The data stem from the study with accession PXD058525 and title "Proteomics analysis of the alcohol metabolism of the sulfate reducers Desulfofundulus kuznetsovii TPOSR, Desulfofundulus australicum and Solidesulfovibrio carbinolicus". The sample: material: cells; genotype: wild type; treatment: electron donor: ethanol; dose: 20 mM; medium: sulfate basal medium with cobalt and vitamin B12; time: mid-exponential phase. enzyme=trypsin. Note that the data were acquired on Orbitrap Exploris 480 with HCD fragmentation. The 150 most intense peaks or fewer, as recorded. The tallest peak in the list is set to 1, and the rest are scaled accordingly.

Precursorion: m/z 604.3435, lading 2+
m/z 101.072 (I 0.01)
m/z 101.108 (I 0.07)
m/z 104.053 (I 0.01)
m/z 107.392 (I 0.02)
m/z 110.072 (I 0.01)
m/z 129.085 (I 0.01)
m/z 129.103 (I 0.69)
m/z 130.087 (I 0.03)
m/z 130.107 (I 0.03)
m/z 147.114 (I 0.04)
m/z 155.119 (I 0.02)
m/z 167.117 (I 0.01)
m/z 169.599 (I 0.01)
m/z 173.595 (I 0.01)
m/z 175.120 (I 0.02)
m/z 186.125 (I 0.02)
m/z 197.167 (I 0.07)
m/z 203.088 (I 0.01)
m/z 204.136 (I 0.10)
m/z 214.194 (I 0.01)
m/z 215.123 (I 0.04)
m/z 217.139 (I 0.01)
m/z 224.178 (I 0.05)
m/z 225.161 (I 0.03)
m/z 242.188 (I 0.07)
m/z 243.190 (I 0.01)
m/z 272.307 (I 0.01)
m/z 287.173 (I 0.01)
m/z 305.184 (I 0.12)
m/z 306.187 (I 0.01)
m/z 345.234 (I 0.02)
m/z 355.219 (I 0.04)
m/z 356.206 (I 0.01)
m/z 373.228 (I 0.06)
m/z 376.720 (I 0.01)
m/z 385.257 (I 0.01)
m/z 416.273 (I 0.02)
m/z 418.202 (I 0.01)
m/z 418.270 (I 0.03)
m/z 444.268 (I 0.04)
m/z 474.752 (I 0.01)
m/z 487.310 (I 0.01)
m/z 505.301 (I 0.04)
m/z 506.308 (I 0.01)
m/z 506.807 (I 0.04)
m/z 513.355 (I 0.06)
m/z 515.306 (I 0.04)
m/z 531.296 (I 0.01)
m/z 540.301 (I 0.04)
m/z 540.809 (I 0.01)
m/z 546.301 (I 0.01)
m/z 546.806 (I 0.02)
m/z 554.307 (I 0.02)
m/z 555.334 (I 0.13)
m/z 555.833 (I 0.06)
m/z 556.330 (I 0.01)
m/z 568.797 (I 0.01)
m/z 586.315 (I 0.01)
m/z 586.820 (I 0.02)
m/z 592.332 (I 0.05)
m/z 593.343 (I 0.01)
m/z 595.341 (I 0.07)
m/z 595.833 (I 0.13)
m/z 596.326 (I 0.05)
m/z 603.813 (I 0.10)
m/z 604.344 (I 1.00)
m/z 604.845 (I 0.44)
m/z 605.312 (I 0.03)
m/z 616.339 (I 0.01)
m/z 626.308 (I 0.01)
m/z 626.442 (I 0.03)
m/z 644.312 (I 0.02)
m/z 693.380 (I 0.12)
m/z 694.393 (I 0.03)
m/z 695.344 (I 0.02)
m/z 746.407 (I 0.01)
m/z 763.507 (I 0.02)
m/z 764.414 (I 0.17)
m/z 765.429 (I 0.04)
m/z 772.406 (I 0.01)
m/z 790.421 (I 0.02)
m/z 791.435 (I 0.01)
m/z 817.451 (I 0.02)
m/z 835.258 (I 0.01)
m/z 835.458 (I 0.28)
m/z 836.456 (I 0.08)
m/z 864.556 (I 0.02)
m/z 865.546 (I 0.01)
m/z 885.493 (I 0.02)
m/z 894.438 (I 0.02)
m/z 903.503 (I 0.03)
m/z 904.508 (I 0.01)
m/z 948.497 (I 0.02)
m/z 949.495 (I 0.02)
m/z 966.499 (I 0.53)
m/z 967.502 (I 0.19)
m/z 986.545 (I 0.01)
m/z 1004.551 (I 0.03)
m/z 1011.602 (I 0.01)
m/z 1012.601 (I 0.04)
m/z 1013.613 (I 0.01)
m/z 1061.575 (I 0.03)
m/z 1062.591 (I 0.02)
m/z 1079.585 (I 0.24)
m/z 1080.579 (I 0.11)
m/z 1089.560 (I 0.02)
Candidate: KLMAATSSLTGK
How sure: near certain
Chemical formula: C51H94N14O17S; Calculated mass: 1206.6642 Da; Source protein: FmdB family transcriptional regulator (C3Y92_04235, A0A4P6HQ48); Precursor neutral mass: 1206.672 Da; Residues the ladder does not order: none
Fragment assignments: a(1) (101.108), M immonium (104.053), y(1)-H2O (129.103), y(1)-NH3 (130.087), y(1)-H2O M+1 (130.107), y(1) (147.114), y(2)-H2O (186.125), MA internal (203.088), y(2) (204.136), a(2) (214.194), b(2)-H2O (224.178), b(2)-NH3 (225.161), b(2) (242.188), b(2) M+1 (243.190), y(3)-H2O (287.173), y(3) (305.184), y(3) M+1 (306.187), a(3) (345.234), b(3)-H2O (355.219), b(3)-NH3 (356.206), b(3) (373.228), a(4) (416.273), y(4) (418.270), b(4) (444.268), y(10)-H2O(2+) (474.752), a(5) (487.310), y(5) (505.301), y(5) M+1 (506.308), b(5) (515.306), b(11)(2+) (531.296), y(11)(2+) (540.301), y(6) (592.332), parent-H2O(2+) (595.341), parent-NH3(2+) (595.833), parent(2+) (604.344), parent(2+) M+1 (604.845), y(7) (693.380), y(8)-H2O (746.407), y(8) (764.414), b(8)-H2O (772.406), b(8) (790.421), y(9)-H2O (817.451), y(9) (835.458), y(9) M+1 (836.456), b(9)-H2O (885.493), b(9) (903.503), b(9) M+1 (904.508), y(10)-H2O (948.497), y(10)-H2O M+1 (949.495), y(10) (966.499), y(10) M+1 (967.502), b(10)-H2O (986.545), b(10) (1004.551), b(11) (1061.575), y(11) (1079.585), y(11) M+1 (1080.579)